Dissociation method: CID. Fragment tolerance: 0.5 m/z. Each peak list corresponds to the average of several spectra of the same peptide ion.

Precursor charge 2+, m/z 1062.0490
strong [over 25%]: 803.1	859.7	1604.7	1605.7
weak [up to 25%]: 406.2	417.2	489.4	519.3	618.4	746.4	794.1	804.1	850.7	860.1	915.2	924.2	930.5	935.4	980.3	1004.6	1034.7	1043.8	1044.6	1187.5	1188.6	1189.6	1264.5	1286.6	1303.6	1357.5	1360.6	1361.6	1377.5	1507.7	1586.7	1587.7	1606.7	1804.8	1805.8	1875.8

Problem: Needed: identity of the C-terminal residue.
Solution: Residue: lysine (K).

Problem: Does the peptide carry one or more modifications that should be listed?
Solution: None to report.

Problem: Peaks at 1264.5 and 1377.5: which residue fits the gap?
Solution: The match is leucine or isoleucine (L/I): gap 113.0, residue mass 113.1.

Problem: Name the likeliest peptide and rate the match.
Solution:
1. YIELPFGDEEALKEAVATK, 99%

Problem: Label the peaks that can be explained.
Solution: {"406.2": "b3", "489.4": "y5", "519.3": "b4", "618.4": "y6", "746.4": "y7", "794.1": "y15-H2O++", "803.1": "y15++", "859.7": "y16++", "915.2": "y17-H2O++", "924.2": "y17++", "930.5": "y9", "935.4": "b8", "1188.6": "y11", "1189.6": "y11 isotope", "1264.5": "b11", "1286.6": "y12-NH3", "1303.6": "y12", "1360.6": "y13", "1361.6": "y13 isotope", "1377.5": "b12", "1507.7": "y14", "1586.7": "y15-H2O", "1604.7": "y15", "1605.7": "y15 isotope", "1804.8": "b16", "1805.8": "b16 isotope", "1875.8": "b17"}

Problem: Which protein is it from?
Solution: Cathepsin S (Ctss, Q02765), residues 225 to 243.

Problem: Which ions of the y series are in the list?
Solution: y5, y6, y7, y9, y11, y12, y13, y14, y15, y16 and y17.

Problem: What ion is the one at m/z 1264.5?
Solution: Identity of m/z 1264.5: b11 - the first 11 residues (YIELPFGDEEA), charge 1+.

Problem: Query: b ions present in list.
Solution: b3, b4, b8, b11, b12, b16 and b17.